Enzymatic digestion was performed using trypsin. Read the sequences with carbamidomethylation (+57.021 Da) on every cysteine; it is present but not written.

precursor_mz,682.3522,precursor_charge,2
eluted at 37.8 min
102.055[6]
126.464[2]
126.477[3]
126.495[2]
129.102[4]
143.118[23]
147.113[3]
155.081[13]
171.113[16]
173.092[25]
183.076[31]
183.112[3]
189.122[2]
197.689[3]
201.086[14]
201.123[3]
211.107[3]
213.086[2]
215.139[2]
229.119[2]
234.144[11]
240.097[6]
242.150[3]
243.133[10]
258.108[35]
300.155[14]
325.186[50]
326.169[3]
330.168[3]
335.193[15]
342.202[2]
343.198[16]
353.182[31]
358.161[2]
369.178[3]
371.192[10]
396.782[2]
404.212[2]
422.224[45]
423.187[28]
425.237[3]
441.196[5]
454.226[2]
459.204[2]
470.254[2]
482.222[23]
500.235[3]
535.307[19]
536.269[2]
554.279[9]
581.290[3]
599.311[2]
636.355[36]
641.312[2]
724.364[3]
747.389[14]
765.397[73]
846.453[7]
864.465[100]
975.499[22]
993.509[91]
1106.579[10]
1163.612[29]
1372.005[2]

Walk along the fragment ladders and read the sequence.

With a charge of 2+, the precursor at m/z 682.3522 amounts to 1362.690 Da as a neutral molecule.

y series read C-terminus first; origin at water plus a proton (19.018):
y1 147.113: +128.095 = K
y2 234.144: +87.031 = S
y3 335.193: +101.049 = T
y4 422.224: +87.031 = S
y5 535.307: +113.083 = L/I
y6 636.355: +101.048 = T
y7 765.397: +129.042 = E
y8 864.465: +99.068 = V
y9 993.509: +129.044 = E
y11 1163.612: +170.103 = a gap consistent with A + V, or G + L/I
Interval from the last y ion to the full peptide (MH+): 200.09 = a gap consistent with A + E

b series, reading in from the N-terminus, initial value a proton (1.007):
b2 201.086: +200.079 = a gap consistent with A + E
b3 258.108: +57.022 = G
b4 371.192: +113.084 = L/I
b5 500.235: +129.043 = E

So far the sequence reads [200.079 Da]GLEVETLSTSK, with masses in place of the unread parts. Mass does not tell L from I, so L stands for either.

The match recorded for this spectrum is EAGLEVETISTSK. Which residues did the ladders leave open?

EA accounts for the 200.079 gap (calc. 200.080).
Whole peptide: calculated 1362.688 Da, measured 1362.690.

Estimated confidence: 0.99
Assigned peaks: 147.113 = y1, 234.144 = y2, 335.193 = y3, 422.224 = y4, 535.307 = y5, 636.355 = y6, 765.397 = y7, 864.465 = y8, 993.509 = y9, 1163.612 = y11, 201.086 = b2, 258.108 = b3, 371.192 = b4, 500.235 = b5, 129.102 = y1-H2O, 404.212 = y4-H2O, 747.389 = y7-H2O, 846.453 = y8-H2O, 975.499 = y9-H2O, 183.076 = b2-H2O, 240.097 = b3-H2O, 353.182 = b4-H2O, 482.222 = b5-H2O, 581.290 = b6-H2O, 102.055 = a1, 173.092 = a2, 343.198 = a4, 143.118 = internal-GL-CO, 171.113 = internal-GL, 183.112 = internal-IS-H2O, 201.123 = internal-IS, 211.107 = internal-EV-H2O, 215.139 = internal-TI, 229.119 = internal-EV, 242.150 = internal-AGL, 243.133 = internal-LE, 300.155 = internal-GLE, 330.168 = internal-VET, 342.202 = internal-LEV, 358.161 = internal-EVE, 459.204 = internal-EVET